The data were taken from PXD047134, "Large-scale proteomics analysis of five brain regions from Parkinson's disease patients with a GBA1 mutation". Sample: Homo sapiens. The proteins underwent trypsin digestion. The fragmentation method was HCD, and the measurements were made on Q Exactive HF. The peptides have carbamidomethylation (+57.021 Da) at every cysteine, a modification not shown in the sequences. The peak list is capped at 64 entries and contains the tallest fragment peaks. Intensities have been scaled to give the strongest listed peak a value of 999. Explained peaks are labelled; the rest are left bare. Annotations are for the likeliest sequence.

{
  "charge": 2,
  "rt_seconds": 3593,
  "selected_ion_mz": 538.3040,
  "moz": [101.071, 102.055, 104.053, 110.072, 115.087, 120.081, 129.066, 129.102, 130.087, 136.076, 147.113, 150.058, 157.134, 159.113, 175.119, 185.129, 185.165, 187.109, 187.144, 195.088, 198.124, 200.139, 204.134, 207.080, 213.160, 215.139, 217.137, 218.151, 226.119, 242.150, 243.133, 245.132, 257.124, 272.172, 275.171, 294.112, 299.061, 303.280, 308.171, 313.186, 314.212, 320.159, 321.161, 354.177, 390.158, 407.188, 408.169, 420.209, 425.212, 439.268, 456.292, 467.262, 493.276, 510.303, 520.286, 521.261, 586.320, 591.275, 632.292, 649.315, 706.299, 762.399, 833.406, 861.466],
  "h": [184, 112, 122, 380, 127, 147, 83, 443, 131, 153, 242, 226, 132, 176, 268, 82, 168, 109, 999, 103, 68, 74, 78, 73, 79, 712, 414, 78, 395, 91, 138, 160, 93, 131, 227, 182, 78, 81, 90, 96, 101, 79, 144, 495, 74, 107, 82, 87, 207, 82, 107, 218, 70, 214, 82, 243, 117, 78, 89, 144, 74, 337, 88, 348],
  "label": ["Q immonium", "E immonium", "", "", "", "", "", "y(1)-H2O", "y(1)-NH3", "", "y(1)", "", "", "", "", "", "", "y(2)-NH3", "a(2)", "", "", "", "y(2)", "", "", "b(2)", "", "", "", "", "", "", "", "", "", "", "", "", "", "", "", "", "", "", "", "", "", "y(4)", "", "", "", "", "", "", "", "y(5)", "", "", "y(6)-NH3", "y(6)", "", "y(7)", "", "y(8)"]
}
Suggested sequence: TLVLQTSEGK
Reliability: very high
Modifications: none; Chemical formula: C46H82N12O17; Calculated monoisotopic mass: 1074.5921 Da; Mass error: +1.3 ppm; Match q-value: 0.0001; Residues whose order the peaks leave open: T1-L2, S7-E8